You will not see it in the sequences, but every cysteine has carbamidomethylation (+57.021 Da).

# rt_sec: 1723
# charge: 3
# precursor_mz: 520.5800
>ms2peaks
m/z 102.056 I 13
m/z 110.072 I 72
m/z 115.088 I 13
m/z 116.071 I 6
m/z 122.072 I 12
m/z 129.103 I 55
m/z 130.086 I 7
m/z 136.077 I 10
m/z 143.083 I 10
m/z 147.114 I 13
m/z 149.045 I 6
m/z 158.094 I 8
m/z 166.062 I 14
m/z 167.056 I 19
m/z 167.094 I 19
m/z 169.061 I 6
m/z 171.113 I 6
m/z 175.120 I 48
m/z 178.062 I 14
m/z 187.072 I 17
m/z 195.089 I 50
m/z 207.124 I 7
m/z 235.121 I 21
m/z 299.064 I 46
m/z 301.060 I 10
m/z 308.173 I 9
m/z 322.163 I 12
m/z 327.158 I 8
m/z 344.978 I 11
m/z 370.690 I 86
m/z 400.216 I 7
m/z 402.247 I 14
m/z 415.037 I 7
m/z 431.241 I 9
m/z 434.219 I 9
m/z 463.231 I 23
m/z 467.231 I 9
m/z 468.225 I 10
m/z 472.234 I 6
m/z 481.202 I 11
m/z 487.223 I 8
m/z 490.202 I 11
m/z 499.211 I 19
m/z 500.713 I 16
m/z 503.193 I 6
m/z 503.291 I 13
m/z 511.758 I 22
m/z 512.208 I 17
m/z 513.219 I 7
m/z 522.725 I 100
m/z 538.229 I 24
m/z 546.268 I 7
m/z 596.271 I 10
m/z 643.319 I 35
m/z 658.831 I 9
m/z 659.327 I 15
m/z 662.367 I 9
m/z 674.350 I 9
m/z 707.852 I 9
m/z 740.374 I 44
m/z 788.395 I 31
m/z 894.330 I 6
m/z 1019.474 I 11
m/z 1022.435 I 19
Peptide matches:
- GHLDDPHNQEIER	firm, 99%
Modifications: none
Elemental formula: C64H98N22O24
Precursor error: +3.7 ppm
Bond coverage: 7 of 12
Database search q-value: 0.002
Protein match: Aconitate hydratase, mitochondrial (ACO1, P82611)
Protein positions: 69-81
Protein's organism: Candida albicans
Specificity: one end was not made by the enzyme
Order taken from the database: G1-H2, Q9-E12
Fragment annotation: {"102.06": "imm E", "110.07": "imm H", "158.09": "y1-NH3", "167.09": "a2", "175.12": "y1", "195.09": "b2", "308.17": "b3", "463.23": "y7(2+)", "499.21": "b9-NH3(2+)", "511.76": "y8(2+)", "538.23": "b5", "674.35": "y5", "788.40": "y6"}

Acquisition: The sample originates from Candida albicans. Sample conditions: material: isolated mitochondria; extract: FASP trypsin digest. Digest: trypsin. Peptides were fragmented with HCD and the spectra were recorded on LTQ Orbitrap Elite.